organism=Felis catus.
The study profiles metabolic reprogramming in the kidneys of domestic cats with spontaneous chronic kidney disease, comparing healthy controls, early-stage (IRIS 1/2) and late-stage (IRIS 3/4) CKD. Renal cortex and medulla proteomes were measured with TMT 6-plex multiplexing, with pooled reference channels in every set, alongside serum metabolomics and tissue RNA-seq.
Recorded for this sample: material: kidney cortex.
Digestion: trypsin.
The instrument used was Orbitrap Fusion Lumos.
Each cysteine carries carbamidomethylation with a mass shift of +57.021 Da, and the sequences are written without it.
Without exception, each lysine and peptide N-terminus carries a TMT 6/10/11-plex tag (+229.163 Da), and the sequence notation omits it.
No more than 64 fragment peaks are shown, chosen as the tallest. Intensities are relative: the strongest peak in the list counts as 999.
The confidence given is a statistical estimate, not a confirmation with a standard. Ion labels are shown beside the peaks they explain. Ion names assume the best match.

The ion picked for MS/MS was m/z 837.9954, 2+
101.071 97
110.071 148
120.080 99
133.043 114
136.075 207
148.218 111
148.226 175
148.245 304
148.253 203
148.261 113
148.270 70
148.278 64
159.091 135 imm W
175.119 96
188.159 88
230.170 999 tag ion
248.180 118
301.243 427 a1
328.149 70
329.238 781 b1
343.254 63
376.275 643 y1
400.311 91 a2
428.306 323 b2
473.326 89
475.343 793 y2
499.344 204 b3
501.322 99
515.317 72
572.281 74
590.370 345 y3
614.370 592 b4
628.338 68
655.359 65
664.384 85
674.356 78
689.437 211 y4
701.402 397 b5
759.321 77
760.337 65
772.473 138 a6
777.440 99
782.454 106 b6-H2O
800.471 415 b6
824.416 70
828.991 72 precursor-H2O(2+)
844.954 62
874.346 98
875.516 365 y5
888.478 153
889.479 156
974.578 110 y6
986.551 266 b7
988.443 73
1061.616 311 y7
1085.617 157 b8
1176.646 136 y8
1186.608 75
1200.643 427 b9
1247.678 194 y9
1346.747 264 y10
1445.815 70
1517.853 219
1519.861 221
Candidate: VVADSVWVDVK (0.99)
Modified residues: only the fixed ones
Monoisotopic mass: 1673.9758 Da
Bonds covered: 10 of 10
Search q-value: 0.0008
Cleavage: one end was not made by the enzyme
Residues the ladder does not order: none